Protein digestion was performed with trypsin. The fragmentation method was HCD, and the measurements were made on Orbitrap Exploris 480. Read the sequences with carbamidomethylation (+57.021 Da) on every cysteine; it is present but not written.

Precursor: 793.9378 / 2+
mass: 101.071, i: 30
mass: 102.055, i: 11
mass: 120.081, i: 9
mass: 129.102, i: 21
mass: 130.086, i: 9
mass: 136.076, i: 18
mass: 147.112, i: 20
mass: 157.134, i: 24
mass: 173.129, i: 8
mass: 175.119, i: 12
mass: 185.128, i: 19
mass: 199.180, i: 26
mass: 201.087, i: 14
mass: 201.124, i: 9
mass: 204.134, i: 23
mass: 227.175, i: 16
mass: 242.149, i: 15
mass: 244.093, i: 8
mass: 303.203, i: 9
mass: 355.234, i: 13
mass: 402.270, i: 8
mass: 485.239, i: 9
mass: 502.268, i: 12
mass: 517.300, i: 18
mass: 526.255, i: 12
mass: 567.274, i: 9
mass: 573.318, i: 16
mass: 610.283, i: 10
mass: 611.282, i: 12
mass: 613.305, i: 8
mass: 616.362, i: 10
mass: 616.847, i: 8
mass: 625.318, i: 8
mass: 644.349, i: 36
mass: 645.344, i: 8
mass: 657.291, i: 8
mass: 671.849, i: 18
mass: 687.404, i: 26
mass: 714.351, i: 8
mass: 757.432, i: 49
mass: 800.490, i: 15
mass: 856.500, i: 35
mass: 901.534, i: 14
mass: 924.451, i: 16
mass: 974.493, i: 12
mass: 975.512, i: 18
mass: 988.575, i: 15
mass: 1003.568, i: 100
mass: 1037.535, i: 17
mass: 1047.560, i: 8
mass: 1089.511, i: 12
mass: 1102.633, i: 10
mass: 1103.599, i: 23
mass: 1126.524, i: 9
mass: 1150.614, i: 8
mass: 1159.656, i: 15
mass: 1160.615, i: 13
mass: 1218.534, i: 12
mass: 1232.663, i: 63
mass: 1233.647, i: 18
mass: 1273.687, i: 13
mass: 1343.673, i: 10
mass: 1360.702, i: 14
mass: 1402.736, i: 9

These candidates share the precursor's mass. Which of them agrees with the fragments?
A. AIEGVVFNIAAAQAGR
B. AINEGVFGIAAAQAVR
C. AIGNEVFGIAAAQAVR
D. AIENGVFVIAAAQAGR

D

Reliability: 0.99
Fragment assignments:
- y10, 1003.568
- y8, 757.432
- y7, 644.349
- y9, 856.500
- Q immonium, 101.071
- a2, 157.134
- b2, 185.128
- y6, 573.318
- y12, 1159.656
- y13, 1273.687
- y1, 175.119
- y5, 502.268
- E immonium, 102.055
- y11, 1102.633
- y14, 1402.736
- b5, 485.239
- F immonium, 120.081
- b6-NH3, 567.274
- b7-NH3, 714.351
Apparently also in the isolation window: LLQEDSTLAVADLAK (2+, m/z 793.94): y1 147.112, b2 227.175, b3 355.234, y5 517.300, y6 616.362, y7 687.404, y8 800.490, y9 901.534, y11 1103.599, y13 1360.702